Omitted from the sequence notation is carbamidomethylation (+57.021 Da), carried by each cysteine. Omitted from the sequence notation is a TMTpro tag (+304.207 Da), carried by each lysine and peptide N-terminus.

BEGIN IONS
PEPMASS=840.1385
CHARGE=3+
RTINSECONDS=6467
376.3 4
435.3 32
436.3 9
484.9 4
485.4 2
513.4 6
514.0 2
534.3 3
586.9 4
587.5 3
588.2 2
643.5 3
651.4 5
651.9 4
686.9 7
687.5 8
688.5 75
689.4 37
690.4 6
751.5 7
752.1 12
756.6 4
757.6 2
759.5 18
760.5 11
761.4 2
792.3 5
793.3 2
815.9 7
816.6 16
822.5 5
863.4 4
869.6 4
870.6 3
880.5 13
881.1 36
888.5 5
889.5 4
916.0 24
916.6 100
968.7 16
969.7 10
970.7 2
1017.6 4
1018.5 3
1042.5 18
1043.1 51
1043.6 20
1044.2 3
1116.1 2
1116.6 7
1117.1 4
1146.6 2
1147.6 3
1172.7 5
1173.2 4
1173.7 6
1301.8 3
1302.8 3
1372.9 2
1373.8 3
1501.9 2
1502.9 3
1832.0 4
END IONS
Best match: APAVLLVGFEAEEEAPGVFLR
Certainty: strong, 90%
Other candidates: -
Modified residues: only the fixed ones
Monoisotopic mass: 2517.3804 Da
Share of listed intensity explained: 53%
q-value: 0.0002
Order not shown by the fragments: P2-V4, G8-E10, P16-G17, L20-R21
Peak annotations:
b(1): 376.3
y(3): 435.3
y(3) 13C: 436.3
y(4): 534.3
b(4): 643.5
b(10)²⁺: 651.4
b(11)²⁺: 686.9
y(6): 688.5
y(6) 13C: 689.4
b(12)²⁺: 751.5
b(5): 756.6
b(5) 13C: 757.6
y(7): 759.5
y(7) 13C: 760.5
b(6): 869.6
b(6) 13C: 870.6
b(14)²⁺: 880.5
y(8): 888.5
b(15)²⁺: 916.0
b(7): 968.7
b(7) 13C: 969.7
y(9): 1017.6
y(9) 13C: 1018.5
b(18)²⁺: 1043.1
b(19)²⁺: 1116.1
y(10): 1146.6
b(10): 1301.8
b(11): 1372.9
b(12): 1501.9

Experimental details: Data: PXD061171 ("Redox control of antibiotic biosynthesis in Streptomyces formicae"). The sample was sourced from Streptomyces formicae. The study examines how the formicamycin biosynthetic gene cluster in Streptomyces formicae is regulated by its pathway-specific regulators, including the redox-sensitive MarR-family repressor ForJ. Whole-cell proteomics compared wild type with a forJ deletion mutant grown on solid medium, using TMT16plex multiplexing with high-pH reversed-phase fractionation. Recorded for this sample: material: whole-cell biomass; medium: SFM agar; time: 5 days growth. The digesting enzyme was trypsin. These are CID spectra acquired on Orbitrap Eclipse. The fragment scans are low resolution (about ±0.5 m/z).